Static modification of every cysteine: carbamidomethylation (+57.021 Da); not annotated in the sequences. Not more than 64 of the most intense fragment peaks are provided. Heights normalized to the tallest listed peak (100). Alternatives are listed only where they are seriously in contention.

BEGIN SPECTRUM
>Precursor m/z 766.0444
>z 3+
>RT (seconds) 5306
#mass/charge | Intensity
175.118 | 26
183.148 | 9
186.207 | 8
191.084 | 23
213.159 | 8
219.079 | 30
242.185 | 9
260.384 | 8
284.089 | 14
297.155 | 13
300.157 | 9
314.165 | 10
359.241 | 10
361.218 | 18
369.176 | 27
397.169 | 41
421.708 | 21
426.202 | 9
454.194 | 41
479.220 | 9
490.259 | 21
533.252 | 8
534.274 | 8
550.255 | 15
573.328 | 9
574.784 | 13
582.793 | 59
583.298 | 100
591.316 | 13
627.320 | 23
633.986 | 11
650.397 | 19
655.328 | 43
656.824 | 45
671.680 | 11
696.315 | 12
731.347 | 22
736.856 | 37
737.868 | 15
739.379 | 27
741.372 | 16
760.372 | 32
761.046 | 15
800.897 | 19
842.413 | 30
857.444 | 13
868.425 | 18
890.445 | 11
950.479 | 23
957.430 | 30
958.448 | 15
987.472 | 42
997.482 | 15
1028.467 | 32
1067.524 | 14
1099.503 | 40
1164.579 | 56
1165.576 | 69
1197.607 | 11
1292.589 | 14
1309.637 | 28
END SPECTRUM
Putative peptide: EN(-17.03)GLGELKYPLAADTNHEVSR (confidence 0.70)
Explained peaks:
| m/z | ion |
|---|---|
| 175.12 | y1+ |
| 242.19 | int LK |
| 284.09 | b3+ |
| 314.17 | y5++ |
| 361.22 | y3+ |
| 369.18 | a4+ |
| 397.17 | b4+ |
| 421.71 | y7++ |
| 454.19 | b5+ |
| 479.22 | y8++ |
| 490.26 | y4+ |
| 550.26 | y10++ |
| 627.32 | y5+ |
| 655.33 | y12++ |
| 671.68 | y18+++ |
| 696.32 | b7+ |
| 736.86 | y13++ |
| 741.37 | y6+ |
| 760.37 | precursor-NH3+++ |
| 800.90 | y14++ |
| 842.41 | y7+ |
| 857.44 | y15++ |
| 950.48 | y17++ |
| 957.43 | y8+ |
| 987.47 | b9+ |
| 1028.47 | y9+ |
| 1099.50 | y10+ |
| 1197.61 | b11+ |
| 1309.64 | y12+ |

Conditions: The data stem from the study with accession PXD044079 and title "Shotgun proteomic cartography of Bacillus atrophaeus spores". The sample material stems from Bacillus atrophaeus ATCC 9372. Experimental condition: strain: ATCC 9372; material: spores; extract: SDS-PAGE single band, trypsin digest. Cleavage enzyme: trypsin. Mass spectrometer: Q Exactive HF.